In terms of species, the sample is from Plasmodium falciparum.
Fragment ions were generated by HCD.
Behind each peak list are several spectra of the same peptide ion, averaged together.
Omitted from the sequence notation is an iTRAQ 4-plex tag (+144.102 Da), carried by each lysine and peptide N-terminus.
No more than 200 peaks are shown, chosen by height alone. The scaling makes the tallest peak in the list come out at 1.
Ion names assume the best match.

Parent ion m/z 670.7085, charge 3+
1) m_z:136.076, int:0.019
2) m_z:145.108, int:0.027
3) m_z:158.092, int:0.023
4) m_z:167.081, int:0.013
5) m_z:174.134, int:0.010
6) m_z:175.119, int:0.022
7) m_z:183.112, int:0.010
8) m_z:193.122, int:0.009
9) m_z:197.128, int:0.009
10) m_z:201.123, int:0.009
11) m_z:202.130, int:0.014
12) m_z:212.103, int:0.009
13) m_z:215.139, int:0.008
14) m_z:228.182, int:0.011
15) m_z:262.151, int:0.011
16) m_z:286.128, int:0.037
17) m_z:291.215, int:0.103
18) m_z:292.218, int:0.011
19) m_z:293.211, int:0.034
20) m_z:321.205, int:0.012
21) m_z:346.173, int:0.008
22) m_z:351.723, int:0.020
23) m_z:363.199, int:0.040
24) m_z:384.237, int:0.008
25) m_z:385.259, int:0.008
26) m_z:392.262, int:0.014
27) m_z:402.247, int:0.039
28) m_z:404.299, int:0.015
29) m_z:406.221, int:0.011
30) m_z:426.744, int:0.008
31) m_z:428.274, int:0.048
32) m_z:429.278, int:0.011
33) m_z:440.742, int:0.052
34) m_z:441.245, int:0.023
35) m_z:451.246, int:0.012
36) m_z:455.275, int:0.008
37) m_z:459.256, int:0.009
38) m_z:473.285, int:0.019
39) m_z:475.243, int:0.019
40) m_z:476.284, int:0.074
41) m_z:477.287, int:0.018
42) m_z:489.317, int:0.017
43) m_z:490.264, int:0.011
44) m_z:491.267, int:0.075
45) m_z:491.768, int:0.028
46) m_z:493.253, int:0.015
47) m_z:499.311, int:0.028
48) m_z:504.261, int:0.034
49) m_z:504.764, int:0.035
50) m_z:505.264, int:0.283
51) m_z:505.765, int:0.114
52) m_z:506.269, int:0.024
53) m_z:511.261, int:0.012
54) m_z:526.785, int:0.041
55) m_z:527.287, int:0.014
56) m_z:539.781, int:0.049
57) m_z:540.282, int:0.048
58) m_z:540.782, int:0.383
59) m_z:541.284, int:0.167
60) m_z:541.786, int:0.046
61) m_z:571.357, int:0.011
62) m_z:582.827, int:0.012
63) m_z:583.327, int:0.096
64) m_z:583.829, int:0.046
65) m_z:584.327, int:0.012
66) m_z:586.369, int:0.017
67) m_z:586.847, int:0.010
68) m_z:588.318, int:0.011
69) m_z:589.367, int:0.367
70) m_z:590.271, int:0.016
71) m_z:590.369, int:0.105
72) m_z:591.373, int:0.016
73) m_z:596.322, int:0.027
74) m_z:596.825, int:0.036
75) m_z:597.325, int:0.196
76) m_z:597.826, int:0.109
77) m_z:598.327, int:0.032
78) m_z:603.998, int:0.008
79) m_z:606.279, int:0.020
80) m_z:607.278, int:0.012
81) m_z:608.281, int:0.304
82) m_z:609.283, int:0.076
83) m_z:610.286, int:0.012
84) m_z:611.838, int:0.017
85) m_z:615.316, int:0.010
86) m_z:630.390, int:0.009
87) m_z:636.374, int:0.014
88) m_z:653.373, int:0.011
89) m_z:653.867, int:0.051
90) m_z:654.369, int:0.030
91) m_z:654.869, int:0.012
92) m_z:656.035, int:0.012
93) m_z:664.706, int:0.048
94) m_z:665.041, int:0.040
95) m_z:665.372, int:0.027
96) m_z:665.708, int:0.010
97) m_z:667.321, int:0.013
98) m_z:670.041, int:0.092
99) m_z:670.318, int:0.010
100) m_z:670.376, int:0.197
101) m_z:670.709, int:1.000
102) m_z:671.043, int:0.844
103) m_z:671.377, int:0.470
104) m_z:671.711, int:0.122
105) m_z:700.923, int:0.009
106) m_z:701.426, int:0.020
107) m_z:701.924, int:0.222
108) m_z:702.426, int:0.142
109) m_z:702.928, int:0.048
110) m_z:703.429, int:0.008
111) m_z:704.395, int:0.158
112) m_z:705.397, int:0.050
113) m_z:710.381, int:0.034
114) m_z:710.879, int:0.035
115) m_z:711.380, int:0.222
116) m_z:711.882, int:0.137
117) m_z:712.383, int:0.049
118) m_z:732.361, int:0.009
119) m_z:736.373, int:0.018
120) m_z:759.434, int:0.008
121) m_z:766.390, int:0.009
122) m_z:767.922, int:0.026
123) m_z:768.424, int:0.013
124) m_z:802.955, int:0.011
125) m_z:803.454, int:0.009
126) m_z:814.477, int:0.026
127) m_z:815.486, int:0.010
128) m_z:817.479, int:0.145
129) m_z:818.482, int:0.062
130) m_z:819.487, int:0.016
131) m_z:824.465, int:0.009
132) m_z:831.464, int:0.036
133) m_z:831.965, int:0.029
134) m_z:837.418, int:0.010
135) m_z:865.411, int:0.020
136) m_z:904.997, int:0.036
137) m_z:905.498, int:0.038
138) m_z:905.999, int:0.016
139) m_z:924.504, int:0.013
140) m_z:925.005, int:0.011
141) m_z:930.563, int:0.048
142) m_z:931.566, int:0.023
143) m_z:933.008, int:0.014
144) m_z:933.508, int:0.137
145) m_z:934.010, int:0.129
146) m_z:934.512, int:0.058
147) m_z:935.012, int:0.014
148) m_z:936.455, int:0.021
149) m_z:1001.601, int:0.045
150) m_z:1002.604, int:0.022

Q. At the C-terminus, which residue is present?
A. R (arginine).

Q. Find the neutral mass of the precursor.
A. Result 2009.104 Da; calc: (m/z − 1.00728) × 3.

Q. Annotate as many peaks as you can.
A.
670.71 precursor^3
671.04 precursor^3 13C
671.38 precursor^3 13C2
540.78 b8^2
589.37 y5
608.28 b5
505.26 b7^2
701.92 y11^2
711.38 b11^2
597.33 b9^2
541.28 b8^2 13C
704.40 y6
817.48 y7
702.43 y11^2 13C
711.88 b11^2 13C
671.71 precursor^3 13C3
505.77 b7^2 13C
597.83 b9^2 13C
590.37 y5 13C
609.28 b5 13C
476.28 y4
818.48 y7 13C
440.74 b6^2
653.87 b10^2
705.40 y6 13C
712.38 b11^2 13C2
664.71 precursor-H2O^3
930.56 y8
702.93 y11^2 13C2
541.79 b8^2 13C2
1001.60 y9
363.20 y3
665.04 precursor-H2O^3 13C
402.25 internal KE
905.50 y15^2 13C
905.00 y15^2
831.46 y14^2
598.33 b9^2 13C2
654.37 b10^2 13C
831.97 y14^2 13C
145.11 whole tag
665.37 precursor-H2O^3 13C2
767.92 b12^2
506.27 b7^2 13C2
931.57 y8 13C
158.09 y1-NH3
441.25 b6^2 13C
175.12 y1
1002.60 y9 13C
475.24 b4-H2O
473.29 internal KEA
477.29 y4 13C
586.37 internal KEAI
590.27 b5-H2O
819.49 y7 13C2
591.37 y5 13C2
906.00 y15^2 13C2
493.25 b4
202.13 b1
768.42 b12^2 13C
654.87 b10^2 13C2
610.29 b5 13C2
321.21 a2
588.32 b9-H2O^2
262.15 y2
802.96 y13^2
406.22 b3
571.36 y5-H2O
665.71 precursor-H2O^3 13C3
174.13 a1
824.47 b13^2
459.26 y4-NH3
803.45 y13^2 13C
197.13 internal IT-H2O
455.28 internal KEA-H2O
384.24 internal KE-H2O
759.43 y12^2
703.43 y11^2 13C3
346.17 y3-NH3
215.14 internal IT

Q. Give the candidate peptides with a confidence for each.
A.
1. GFGSDKEAILDIITSR	0.99